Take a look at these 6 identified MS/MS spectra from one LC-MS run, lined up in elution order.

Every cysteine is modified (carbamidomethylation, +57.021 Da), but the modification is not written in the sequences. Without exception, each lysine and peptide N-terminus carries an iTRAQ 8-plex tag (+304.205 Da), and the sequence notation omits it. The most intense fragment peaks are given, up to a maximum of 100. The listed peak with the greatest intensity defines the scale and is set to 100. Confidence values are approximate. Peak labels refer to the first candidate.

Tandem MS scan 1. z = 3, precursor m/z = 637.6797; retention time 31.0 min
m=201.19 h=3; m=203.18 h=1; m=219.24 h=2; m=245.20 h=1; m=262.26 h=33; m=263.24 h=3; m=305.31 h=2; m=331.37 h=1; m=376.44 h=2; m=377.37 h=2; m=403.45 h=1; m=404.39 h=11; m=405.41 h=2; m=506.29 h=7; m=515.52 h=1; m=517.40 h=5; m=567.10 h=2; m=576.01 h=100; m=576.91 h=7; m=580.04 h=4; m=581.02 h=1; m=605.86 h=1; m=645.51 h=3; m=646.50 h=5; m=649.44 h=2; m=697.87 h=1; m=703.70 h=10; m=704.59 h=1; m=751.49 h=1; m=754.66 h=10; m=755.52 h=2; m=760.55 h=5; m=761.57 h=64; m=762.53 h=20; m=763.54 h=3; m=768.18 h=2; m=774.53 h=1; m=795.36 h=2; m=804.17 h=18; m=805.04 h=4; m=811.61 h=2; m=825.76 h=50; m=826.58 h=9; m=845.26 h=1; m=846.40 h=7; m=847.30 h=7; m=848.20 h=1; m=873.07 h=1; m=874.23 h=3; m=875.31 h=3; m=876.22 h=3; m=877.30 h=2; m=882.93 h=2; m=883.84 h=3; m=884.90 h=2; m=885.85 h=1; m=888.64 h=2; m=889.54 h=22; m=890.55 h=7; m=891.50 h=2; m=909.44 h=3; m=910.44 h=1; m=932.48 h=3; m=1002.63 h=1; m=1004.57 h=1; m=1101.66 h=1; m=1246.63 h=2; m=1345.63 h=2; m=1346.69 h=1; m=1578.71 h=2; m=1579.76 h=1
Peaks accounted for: 262.26 = y2 +SR | 506.29 = y4 +ED | 576.01 = y7 2+ +PKD | 754.66 = y10 2+ +IED | 404.39 = b1 +V | 517.40 = b2 +I | 646.50 = b3 +E | 761.57 = b4 +D | 703.70 = b7 2+ +PKD | 825.76 = b9 2+ +ED | 567.10 = y7-H2O 2+ | 405.41 = b1 isotope | 762.53 = b4 isotope
Proposed peptide: VIEDPKDEDSR
Est. probability: 0.99
Matched intensity: 64%; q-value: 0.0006; Residues the ladder does not order: P5-D7, E8-D9, S10-R11

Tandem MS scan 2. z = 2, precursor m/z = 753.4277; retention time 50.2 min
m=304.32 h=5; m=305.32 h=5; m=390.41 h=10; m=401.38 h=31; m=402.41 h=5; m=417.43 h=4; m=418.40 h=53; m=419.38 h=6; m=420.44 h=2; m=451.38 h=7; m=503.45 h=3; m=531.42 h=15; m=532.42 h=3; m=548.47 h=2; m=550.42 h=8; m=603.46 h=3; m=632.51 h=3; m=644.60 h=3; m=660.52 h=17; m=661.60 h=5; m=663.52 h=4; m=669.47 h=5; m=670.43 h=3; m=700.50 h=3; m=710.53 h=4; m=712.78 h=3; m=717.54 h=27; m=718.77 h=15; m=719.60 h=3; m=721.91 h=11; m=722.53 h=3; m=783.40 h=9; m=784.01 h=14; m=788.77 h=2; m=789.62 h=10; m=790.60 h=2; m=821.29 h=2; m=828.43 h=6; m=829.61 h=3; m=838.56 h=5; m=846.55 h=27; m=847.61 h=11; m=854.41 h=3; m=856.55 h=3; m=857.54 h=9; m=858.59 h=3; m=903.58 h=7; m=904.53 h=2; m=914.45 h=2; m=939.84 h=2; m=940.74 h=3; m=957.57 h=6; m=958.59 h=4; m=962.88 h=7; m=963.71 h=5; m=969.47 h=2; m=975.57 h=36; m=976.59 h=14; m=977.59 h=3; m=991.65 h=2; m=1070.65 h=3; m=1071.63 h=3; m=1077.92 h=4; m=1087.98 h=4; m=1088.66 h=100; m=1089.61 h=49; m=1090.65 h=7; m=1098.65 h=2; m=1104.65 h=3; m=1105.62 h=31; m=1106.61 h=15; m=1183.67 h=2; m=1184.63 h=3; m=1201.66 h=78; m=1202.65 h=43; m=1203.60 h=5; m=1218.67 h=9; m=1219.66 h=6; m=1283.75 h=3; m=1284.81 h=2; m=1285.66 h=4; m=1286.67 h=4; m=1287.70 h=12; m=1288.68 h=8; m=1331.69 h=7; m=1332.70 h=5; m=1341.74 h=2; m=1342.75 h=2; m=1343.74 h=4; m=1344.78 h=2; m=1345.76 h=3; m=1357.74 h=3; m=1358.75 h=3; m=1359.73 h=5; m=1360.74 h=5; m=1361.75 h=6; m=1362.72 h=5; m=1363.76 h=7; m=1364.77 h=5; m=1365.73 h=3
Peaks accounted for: 401.38 = y3 +LIR | 603.46 = y5 +SD | 717.54 = y6 +N | 846.55 = y7 +E | 975.57 = y8 +E | 1088.66 = y9 +L | 418.40 = b1 +I | 531.42 = b2 +L | 660.52 = b3 +E | 789.62 = b4 +E | 903.58 = b5 +N | 1105.62 = b7 +SD | 1218.67 = b8 +L | 700.50 = y6-NH3 | 828.43 = y7-H2O | 957.57 = y8-H2O | 1070.65 = y9-H2O | 1201.66 = b8-NH3 | 390.41 = a1 | 503.45 = a2 | 632.51 = a3 | 402.41 = y3 isotope | 419.38 = b1 isotope | 532.42 = b2 isotope | 661.60 = b3 isotope | 790.60 = b4 isotope | 829.61 = y7-H2O isotope | 847.61 = y7 isotope | 904.53 = b5 isotope | 976.59 = y8 isotope | 1089.61 = y9 isotope | 1106.61 = b7 isotope | 1202.65 = b8-NH3 isotope | 1219.66 = b8 isotope
Proposed peptide: ILEENSDLIR
Est. probability: 0.99
Matched intensity: 68%; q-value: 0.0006; Residues the ladder does not order: S6-D7, I9-R10

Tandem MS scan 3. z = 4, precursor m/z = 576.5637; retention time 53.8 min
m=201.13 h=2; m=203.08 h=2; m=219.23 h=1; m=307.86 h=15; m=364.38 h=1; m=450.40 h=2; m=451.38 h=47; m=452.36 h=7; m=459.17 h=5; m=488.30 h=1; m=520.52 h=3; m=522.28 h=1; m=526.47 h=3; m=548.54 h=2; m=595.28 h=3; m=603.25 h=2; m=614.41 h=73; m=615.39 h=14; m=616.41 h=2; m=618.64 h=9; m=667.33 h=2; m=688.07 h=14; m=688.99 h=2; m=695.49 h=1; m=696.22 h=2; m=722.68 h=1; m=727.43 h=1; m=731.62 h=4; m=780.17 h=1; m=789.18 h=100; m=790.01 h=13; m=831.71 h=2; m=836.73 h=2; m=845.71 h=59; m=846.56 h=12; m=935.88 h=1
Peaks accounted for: 451.38 = y1 +K | 614.41 = y2 +Y | 307.86 = y2 2+ | 595.28 = y7 2+ | 688.07 = b9 2+ | 731.62 = b10 2+ +S | 789.18 = b11 2+ +D | 845.71 = b12 2+ +I | 618.64 = a3 or b13 3+ | 452.36 = y1 isotope | 615.39 = y2 isotope
Proposed peptide: DLISHDELFSDIYK
Est. probability: 0.90
Matched intensity: 84%; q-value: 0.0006; Residues the ladder does not order: D1-E7, L8-F9

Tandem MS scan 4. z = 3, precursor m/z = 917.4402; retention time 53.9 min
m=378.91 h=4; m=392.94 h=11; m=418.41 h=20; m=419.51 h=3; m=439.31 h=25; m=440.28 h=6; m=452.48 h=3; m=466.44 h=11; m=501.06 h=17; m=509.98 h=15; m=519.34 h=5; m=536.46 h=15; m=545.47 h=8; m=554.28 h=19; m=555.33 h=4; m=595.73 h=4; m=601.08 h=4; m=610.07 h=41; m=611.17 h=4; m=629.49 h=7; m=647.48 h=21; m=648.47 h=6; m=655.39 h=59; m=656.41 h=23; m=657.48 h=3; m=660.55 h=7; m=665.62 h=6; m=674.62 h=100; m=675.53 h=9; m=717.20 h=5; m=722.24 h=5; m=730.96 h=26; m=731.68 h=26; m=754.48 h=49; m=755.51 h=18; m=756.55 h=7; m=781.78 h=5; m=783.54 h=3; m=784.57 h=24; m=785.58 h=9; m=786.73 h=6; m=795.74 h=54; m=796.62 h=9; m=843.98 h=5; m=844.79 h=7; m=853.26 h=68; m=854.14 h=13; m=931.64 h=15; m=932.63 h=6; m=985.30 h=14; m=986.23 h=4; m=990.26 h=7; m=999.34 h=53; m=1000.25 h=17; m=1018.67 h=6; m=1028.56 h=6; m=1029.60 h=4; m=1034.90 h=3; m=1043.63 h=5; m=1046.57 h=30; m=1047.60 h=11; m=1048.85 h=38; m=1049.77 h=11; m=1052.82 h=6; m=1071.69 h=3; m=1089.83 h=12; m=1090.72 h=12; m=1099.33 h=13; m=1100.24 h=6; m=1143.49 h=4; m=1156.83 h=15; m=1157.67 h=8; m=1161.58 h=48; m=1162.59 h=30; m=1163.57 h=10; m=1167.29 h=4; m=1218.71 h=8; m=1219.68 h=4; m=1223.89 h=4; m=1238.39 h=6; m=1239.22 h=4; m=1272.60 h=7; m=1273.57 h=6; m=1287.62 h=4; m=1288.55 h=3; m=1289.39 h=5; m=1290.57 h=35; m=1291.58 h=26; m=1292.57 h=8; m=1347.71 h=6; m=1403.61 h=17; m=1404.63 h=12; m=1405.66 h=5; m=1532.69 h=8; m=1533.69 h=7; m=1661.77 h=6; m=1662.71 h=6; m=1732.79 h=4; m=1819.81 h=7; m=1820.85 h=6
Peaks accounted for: 439.31 = y3 +YTR | 554.28 = y4 +D | 655.39 = y5 +T | 754.48 = y6 +V | 1046.57 = y8 +EY | 1161.58 = y9 +D | 1290.57 = y10 +E | 1403.61 = y11 +L | 1532.69 = y12 +E | 1661.77 = y13 +E | 1732.79 = y14 +A | 1819.81 = y15 +S | 1167.29 = y19 2+ | 418.41 = b1 +I | 519.34 = b2 +T | 647.48 = b3 +Q | 784.57 = b4 +H | 392.94 = b4 2+ | 931.64 = b5 +F | 466.44 = b5 2+ | 1018.67 = b6 +S | 509.98 = b6 2+ | 545.47 = b7 2+ +A | 1218.71 = b8 +E | 610.07 = b8 2+ | 1347.71 = b9 +E | 674.62 = b9 2+ | 730.96 = b10 2+ +L | 795.74 = b11 2+ +E | 853.26 = b12 2+ +D | 999.34 = b14 2+ +EY | 1048.85 = b15 2+ +V | 1099.33 = b16 2+ +T | 1156.83 = b17 2+ +D | 1238.39 = b18 2+ +Y | 1028.56 = y8-H2O | 1143.49 = y9-H2O | 1272.60 = y10-H2O | 629.49 = b3-H2O | 1071.69 = b7-H2O | 843.98 = b12-H2O 2+ | 419.51 = b1 isotope | 440.28 = y3 isotope | 555.33 = y4 isotope | 648.47 = b3 isotope | 656.41 = y5 isotope | 755.51 = y6 isotope | 785.58 = b4 isotope | 932.63 = b5 isotope | 1047.60 = y8 isotope | 1162.59 = y9 isotope | 1219.68 = b8 isotope | 1291.58 = y10 isotope | 1404.63 = y11 isotope | 1533.69 = y12 isotope | 1662.71 = y13 isotope | 1820.85 = y15 isotope
Proposed peptide: ITQHFSAEELEDEYVTDYTR
Est. probability: 0.99
Matched intensity: 77%; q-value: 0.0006; Residues the ladder does not order: E13-Y14, T19-R20

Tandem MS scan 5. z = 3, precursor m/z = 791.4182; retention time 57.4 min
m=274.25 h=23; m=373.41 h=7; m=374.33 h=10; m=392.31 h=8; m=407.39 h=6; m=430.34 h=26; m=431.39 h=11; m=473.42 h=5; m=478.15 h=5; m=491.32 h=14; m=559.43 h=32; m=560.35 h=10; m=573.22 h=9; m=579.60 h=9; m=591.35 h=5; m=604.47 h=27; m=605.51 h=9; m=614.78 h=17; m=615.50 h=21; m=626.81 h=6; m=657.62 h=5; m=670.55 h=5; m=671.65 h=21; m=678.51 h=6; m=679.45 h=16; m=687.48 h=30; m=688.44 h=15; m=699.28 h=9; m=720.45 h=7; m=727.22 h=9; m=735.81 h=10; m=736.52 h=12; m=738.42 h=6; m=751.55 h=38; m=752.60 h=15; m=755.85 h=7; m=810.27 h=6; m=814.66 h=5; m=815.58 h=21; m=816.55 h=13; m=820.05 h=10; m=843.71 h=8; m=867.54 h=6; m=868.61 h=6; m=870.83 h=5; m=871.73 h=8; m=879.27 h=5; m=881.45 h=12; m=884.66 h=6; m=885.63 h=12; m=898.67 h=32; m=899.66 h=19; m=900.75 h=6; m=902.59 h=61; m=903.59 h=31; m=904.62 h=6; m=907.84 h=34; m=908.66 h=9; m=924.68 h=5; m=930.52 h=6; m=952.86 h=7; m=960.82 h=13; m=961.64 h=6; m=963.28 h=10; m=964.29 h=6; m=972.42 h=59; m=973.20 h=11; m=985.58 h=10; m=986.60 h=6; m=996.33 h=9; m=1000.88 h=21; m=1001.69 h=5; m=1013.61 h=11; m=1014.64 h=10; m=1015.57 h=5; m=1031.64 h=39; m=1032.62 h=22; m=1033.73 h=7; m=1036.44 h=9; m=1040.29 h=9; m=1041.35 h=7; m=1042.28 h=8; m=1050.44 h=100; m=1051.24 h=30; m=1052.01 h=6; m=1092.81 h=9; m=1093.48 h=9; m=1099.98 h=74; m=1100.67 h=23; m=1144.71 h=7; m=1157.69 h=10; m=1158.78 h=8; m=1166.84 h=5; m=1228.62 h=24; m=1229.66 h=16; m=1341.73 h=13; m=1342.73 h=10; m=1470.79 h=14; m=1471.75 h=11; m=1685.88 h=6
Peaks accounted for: 274.25 = y2 +VR | 373.41 = y3 +V | 430.34 = y4 +G | 559.43 = y5 +E | 687.48 = y6 +Q | 815.58 = y7 +Q | 902.59 = y8 +S | 1031.64 = y9 +E | 1144.71 = y10 +L | 573.22 = y10 2+ | 392.31 = b1 +S | 491.32 = b2 +V | 604.47 = b3 +L | 751.55 = b4 +F | 898.67 = b5 +F | 985.58 = b6 +S | 1157.69 = b8 +GD | 579.60 = b8 2+ | 1228.62 = b9 +A | 614.78 = b9 2+ | 1341.73 = b10 +L | 671.65 = b10 2+ | 1470.79 = b11 +E | 1685.88 = b13 +SQ | 843.71 = b13 2+ | 907.84 = b14 2+ +Q | 972.42 = b15 2+ +E | 1000.88 = b16 2+ +G | 1050.44 = b17 2+ +V | 1099.98 = b18 2+ +V | 1013.61 = y9-H2O | 473.42 = b2-H2O | 727.22 = b11-H2O 2+ | 963.28 = b15-H2O 2+ | 560.35 = y5 isotope | 605.51 = b3 isotope | 688.44 = y6 isotope | 752.60 = b4 isotope | 816.55 = y7 isotope | 899.66 = b5 isotope | 903.59 = y8 isotope | 986.60 = b6 isotope | 1032.62 = y9 isotope | 1158.78 = b8 isotope | 1229.66 = b9 isotope | 1342.73 = b10 isotope | 1471.75 = b11 isotope
Proposed peptide: SVLFFSGDALESQQEGVVR
Est. probability: 0.99
Matched intensity: 69%; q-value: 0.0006; Residues the ladder does not order: G7-D8

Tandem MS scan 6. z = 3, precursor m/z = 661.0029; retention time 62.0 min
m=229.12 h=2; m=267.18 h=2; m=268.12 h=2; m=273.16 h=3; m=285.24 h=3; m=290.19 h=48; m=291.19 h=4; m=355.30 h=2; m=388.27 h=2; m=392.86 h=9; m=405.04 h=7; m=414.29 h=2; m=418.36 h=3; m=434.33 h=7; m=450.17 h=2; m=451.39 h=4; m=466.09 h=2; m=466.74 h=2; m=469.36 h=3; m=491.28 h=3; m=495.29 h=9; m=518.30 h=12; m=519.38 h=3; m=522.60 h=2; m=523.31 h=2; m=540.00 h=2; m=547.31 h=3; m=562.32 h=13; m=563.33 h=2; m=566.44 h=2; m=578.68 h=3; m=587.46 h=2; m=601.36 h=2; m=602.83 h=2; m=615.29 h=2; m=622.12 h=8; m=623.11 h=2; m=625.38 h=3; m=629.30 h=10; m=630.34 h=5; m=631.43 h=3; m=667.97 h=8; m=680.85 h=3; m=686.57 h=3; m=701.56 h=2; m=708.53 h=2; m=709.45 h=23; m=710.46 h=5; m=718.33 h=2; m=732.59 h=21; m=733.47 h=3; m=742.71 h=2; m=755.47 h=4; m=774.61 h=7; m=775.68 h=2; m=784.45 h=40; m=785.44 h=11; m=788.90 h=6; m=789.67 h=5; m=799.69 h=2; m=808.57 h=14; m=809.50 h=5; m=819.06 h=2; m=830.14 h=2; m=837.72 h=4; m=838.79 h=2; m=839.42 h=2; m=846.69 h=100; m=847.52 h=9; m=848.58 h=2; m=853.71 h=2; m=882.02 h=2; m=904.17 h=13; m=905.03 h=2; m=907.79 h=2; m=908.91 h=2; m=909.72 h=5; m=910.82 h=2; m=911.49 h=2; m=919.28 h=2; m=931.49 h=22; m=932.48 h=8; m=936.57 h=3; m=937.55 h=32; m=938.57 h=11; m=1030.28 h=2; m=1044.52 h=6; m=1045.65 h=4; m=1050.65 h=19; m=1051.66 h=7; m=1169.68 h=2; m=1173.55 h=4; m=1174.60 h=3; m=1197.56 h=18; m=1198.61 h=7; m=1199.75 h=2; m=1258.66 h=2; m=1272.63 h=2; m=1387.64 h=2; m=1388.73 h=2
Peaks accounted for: 290.19 = y2 +DR | 518.30 = y4 +ID | 784.45 = y6 +HE | 392.86 = y6 2+ | 931.49 = y7 +F | 1044.52 = y8 +L | 1173.55 = y9 +E | 774.61 = y13 2+ | 434.33 = b1 +E | 491.28 = b2 +G | 562.32 = b3 +A | 709.45 = b4 +F | 808.57 = b5 +V | 937.55 = b6 +E | 1050.65 = b7 +L | 1197.56 = b8 +F | 667.97 = b9 2+ +H | 732.59 = b10 2+ +E | 788.90 = b11 2+ +I | 846.69 = b12 2+ +D | 904.17 = b13 2+ +D | 273.16 = y2-NH3 | 629.30 = y5-H2O | 519.38 = y4 isotope | 563.33 = b3 isotope | 785.44 = y6 isotope | 809.50 = b5 isotope | 932.48 = y7 isotope | 938.57 = b6 isotope | 1045.65 = y8 isotope | 1051.66 = b7 isotope | 1174.60 = y9 isotope | 1198.61 = b8 isotope
Proposed peptide: EGAFVELFHEIDDR
Est. probability: 0.99
Matched intensity: 73%; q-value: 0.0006; Residues the ladder does not order: none

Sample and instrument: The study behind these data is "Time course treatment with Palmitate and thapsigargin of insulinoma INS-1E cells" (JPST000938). Sample source (organism): Rattus rattus. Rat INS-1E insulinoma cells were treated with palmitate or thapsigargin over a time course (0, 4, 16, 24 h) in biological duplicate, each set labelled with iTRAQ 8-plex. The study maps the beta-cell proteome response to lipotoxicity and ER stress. Proteins were proteolysed with trypsin. Instrument and fragmentation method: LTQ Orbitrap Velos, CID. Low-resolution MS/MS; allow 0.5 m/z on fragment masses.